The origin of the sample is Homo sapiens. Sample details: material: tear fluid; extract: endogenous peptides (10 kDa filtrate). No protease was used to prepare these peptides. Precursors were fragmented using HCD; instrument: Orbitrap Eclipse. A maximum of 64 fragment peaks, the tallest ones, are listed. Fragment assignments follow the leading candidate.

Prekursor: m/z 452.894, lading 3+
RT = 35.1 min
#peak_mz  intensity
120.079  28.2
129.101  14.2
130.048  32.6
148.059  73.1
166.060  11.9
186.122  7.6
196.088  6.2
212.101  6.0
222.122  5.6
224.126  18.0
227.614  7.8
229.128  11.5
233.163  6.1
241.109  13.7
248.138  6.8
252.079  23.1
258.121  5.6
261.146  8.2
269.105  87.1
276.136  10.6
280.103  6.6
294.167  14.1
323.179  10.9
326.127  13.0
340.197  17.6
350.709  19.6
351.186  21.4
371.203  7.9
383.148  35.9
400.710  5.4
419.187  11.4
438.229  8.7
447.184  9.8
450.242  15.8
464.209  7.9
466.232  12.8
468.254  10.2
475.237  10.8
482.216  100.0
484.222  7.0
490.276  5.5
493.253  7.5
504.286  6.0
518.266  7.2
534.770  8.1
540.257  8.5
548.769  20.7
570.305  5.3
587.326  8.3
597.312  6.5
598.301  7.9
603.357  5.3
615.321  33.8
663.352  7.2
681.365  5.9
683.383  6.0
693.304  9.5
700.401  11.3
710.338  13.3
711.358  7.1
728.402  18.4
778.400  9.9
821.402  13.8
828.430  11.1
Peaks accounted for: [(148.059, "y1"), (261.146, "y2"), (778.400, "y7"), (438.229, "y8²⁺"), (269.105, "b2"), (326.127, "b3"), (383.148, "b4"), (482.216, "b5"), (693.304, "b8"), (821.402, "b9"), (475.237, "b10²⁺"), (548.769, "b11²⁺"), (130.048, "y1-H2O"), (518.266, "y4-H2O"), (464.209, "b5-H2O"), (466.232, "b10-H2O²⁺"), (540.257, "b11-NH3²⁺"), (241.109, "a2"), (186.122, "internal GK"), (212.101, "internal PGG"), (340.197, "internal PGGK"), (371.203, "internal GGKQ"), (468.254, "internal PGGKQ"), (615.321, "internal PGGKQF"), (120.079, "imm(F)")]
Peptide call: MHGGVPGGKQFIE, almost certain
Mods: none | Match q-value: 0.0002 | Organism: Homo sapiens | Order not fixed by the main ion series: M1-H2